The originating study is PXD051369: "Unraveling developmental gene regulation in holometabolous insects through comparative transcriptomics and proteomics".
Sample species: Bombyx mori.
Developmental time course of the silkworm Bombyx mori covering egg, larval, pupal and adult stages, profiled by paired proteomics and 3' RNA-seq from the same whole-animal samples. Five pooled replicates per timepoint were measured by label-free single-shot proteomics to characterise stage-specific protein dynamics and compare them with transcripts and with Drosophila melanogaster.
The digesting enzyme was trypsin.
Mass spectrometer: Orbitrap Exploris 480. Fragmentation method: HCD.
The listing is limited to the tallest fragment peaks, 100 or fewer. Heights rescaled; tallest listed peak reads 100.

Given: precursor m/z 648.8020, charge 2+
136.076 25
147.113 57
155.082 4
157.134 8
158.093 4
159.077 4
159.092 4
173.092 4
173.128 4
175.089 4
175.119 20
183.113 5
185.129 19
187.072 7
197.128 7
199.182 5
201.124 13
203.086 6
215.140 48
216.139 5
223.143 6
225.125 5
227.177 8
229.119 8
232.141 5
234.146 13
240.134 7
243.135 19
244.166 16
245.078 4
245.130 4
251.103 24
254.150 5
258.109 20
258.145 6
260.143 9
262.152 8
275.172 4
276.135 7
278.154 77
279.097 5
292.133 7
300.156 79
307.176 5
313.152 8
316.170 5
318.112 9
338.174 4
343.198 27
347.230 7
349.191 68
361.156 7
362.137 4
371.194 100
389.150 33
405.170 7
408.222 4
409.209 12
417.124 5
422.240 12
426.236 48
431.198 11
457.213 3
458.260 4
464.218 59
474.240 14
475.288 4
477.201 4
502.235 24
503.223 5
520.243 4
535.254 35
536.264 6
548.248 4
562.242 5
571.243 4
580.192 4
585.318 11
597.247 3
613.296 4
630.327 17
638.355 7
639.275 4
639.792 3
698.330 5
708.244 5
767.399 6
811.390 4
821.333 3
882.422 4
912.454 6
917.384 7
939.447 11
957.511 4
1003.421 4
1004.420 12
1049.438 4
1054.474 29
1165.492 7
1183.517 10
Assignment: LEDGDEYQISK
Confidence: 99%
Modifications: none; Molecular formula: C55H85N13O23; Share of listed intensity explained: 19%; Cleavages seen: 10 of 10; Protein match: Hemolin (A0A8R2M820); Protein positions: 2737-2747; Organism: Bombyx mori; Precursor neutral mass: 1295.589 Da
Annotated peaks: 147.113 y_1, 215.140 a_2, 1054.474 y_9, 136.076 imm Y, 243.135 b_2, 234.146 y_2, 939.447 y_8, 1183.517 y_10, 638.355 y_5, 347.230 y_3, 767.399 y_6, 225.125 b_2-18, 475.288 y_4, 882.422 y_7, 458.260 y_4-17, 639.792 p-18(2+)